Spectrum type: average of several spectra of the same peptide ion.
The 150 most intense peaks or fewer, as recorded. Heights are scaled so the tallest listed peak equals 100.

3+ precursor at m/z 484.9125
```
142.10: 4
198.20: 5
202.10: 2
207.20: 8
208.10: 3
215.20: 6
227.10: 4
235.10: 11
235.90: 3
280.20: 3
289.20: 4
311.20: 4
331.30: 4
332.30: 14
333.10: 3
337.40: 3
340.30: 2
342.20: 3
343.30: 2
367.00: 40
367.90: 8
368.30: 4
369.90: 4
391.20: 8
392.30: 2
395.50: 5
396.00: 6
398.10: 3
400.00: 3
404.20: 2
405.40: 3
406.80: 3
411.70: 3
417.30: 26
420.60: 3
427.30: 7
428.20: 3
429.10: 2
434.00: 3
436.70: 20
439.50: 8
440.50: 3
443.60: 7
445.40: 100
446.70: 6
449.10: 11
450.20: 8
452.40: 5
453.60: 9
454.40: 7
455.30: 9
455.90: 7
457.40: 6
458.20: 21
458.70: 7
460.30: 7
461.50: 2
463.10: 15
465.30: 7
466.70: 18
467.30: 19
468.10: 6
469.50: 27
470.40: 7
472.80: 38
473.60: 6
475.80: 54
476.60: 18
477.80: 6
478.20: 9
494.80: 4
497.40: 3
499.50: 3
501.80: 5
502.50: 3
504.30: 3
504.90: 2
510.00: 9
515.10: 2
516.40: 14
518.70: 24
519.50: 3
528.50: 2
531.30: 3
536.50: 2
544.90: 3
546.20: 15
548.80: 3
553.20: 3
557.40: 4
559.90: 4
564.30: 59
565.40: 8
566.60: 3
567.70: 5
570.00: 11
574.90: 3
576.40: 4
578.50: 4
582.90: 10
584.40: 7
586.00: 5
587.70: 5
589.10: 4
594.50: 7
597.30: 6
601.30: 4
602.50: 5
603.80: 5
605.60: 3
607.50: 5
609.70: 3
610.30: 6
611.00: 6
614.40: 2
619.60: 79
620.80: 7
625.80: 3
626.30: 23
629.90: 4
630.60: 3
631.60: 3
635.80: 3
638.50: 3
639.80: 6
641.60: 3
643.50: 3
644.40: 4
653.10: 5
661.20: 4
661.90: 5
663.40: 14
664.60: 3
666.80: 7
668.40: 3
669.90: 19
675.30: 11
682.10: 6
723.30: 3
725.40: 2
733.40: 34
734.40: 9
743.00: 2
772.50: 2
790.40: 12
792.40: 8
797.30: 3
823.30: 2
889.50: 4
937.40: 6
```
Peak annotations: 289.20 is y2, 332.30 is y5^2, 417.30 is y3, 445.40 is y7^2, 465.30 is b4, 469.50 is b8^2, 510.00 is b9-18^2, 516.40 is y4, 518.70 is b9^2, 564.30 is b5, 565.40 is b5 iso1, 582.90 is b10^2, 663.40 is y5, 664.60 is y5 iso1, 790.40 is b7, 792.40 is y6, 889.50 is y7, 937.40 is b8
Top hit: HTPEVPEFVQNR
P(correct): 0.99
PTMs: none
Chemical formula: C64H97N19O20
Explained intensity: 27%
Bonds covered: 7 of 11
Protein's organism: Schizosaccharomyces pombe

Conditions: The sample was prepared from Schizosaccharomyces pombe. Fragmentation = CID. Fragment masses are of low resolution, good to about 0.5 m/z.